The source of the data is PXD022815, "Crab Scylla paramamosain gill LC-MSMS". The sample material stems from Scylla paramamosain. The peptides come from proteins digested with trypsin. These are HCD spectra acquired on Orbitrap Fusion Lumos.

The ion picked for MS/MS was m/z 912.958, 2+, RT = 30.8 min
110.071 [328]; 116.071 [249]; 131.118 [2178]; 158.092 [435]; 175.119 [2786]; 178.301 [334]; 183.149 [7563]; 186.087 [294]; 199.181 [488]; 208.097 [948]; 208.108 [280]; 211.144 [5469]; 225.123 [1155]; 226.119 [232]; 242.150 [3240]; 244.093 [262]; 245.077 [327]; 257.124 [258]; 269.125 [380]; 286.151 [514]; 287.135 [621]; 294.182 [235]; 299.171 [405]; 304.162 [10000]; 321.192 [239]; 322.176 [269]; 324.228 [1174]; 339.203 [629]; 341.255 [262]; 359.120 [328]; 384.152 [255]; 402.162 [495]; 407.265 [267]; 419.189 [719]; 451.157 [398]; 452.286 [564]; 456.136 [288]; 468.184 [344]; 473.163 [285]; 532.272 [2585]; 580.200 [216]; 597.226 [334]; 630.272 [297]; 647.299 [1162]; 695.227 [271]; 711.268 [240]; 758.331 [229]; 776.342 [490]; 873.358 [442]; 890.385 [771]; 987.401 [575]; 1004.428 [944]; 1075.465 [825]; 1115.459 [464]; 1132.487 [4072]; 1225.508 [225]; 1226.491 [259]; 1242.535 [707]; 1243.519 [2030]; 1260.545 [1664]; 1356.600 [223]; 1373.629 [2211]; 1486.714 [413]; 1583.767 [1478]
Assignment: LQPIIQGANNEDIDER
Probability correct: 99%
Lower-ranked matches: none
Modifications: none
Molecular formula: C76H125N23O29
Calculated monoisotopic mass: 1823.9014 Da
Intensity explained: 87%
Bonds covered: 14 of 15
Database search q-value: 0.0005
Neutral mass: 1823.901 Da
Stretches of unproven order: L1-Q2
Annotated peaks:
175.119	y1
304.162	y2
419.189	y3
532.272	y4
647.299	y5
776.342	y6
890.385	y7
1004.428	y8
1075.465	y9
1132.487	y10
1260.545	y11
1373.629	y12
1486.714	y13
1583.767	y14
242.150	b2
339.203	b3
452.286	b4
158.092	y1-NH3
286.151	y2-H2O
287.135	y2-NH3
402.162	y3-NH3
630.272	y5-NH3
758.331	y6-H2O
873.358	y7-NH3
987.401	y8-NH3
1115.459	y10-NH3
1242.535	y11-H2O
1243.519	y11-NH3
1356.600	y12-NH3
225.123	b2-NH3
321.192	b3-H2O
322.176	b3-NH3
183.149	int PI-CO
186.087	int QG
211.144	int PI
226.119	int QP
244.093	int NE
245.077	int ED
257.124	int QGA
299.171	int IQG
324.228	int PII
359.120	int NED
473.163	int NNED